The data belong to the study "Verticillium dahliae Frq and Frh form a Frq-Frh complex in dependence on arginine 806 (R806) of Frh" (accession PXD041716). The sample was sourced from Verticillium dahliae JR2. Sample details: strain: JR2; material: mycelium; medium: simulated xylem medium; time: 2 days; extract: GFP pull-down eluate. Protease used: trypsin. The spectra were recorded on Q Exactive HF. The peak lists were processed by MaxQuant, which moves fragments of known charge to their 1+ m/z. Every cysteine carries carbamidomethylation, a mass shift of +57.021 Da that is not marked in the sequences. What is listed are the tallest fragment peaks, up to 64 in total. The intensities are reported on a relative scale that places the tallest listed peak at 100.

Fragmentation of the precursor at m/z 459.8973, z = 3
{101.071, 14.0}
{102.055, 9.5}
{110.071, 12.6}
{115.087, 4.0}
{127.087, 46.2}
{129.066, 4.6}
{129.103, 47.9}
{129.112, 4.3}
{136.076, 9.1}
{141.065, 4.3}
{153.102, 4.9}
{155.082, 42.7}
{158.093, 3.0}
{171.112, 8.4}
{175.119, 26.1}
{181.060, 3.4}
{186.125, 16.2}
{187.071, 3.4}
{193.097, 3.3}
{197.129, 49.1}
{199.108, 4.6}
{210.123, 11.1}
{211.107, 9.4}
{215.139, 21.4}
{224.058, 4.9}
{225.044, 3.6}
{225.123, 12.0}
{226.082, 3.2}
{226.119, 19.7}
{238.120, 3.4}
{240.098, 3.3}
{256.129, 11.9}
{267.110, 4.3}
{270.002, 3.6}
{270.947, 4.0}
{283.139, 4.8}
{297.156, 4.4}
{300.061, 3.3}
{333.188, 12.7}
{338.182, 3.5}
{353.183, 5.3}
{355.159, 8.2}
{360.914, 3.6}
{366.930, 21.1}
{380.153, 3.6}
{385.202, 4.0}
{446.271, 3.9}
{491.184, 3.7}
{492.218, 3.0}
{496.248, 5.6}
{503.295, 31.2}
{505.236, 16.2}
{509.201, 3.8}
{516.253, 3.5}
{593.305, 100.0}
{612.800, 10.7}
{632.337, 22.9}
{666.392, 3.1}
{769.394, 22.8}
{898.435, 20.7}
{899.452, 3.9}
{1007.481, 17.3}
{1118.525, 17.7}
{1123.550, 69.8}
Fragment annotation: imm Q = 101.071, a(1)+ = 102.055, imm R = 129.112, imm Y = 136.076, y(1)-NH3+ = 158.093, y(1)+ = 175.119, a(2)+ = 215.139, b(2)-H2O+ = 225.123, y(5)++ = 297.156, y(3)+ = 333.188, b(3)-H2O+ = 353.183, y(4)+ = 496.248, y(5)+ = 593.305, y(10)-NH3+ = 1118.525
ID: ELQDNGKPYSAR
Match confidence: highly likely
Modifications: none
Molecular formula: C58H92N18O21
Calculated mass: 1376.6684 Da
Bonds covered: 4 of 11
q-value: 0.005
Source protein: Fructose-1,6-bisphosphatase (BJF96_g3034, A0A2J8F4M6)
Residues: 244-255
Species: Verticillium dahliae
Residues the ladder does not order: E1-K7, S10-A11